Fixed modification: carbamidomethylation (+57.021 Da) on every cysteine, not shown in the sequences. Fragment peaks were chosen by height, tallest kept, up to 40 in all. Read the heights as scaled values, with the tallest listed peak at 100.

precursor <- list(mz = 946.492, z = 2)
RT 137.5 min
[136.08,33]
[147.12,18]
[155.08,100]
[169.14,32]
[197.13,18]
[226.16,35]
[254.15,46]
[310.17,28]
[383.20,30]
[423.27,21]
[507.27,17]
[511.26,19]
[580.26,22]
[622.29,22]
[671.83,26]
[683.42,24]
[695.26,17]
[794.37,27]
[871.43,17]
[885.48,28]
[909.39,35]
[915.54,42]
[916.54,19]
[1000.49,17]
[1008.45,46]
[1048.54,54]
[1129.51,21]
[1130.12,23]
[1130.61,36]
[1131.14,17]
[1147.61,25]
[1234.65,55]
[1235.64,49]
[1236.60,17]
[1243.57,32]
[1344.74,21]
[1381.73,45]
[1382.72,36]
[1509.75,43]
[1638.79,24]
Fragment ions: y1 = 147.12, y2 = 310.17, y3 = 423.27, y5 = 683.42, y7 = 885.48, y8 = 1048.54, y9 = 1147.61, y10 = 1234.65, y11 = 1381.73, y13 = 1509.75, y14 = 1638.79, b2 = 155.08, b3 = 254.15, b4 = 383.20, b6 = 511.26, y9-NH3 = 1130.61, a3 = 226.16, internal-PV-CO = 169.14, internal-PV = 197.13, immonium Y = 136.08
ID: GPVEGAFSVYSDFLLYK (confident, 99%)
PTMs: none | Chemical formula: C91H130N18O26 | Matched intensity: 58% | Backbone bonds with an ion: 12 of 16 | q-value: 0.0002 | Source protein: Cathepsin B (CTSB, P07858) | Species: Homo sapiens | Precursor neutral mass: 1890.969 Da | Termini: one end was not made by the enzyme

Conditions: Organism(s): Homo sapiens. Enzymatic digestion was performed using trypsin. Spectra from Q Exactive, fragmentation method HCD.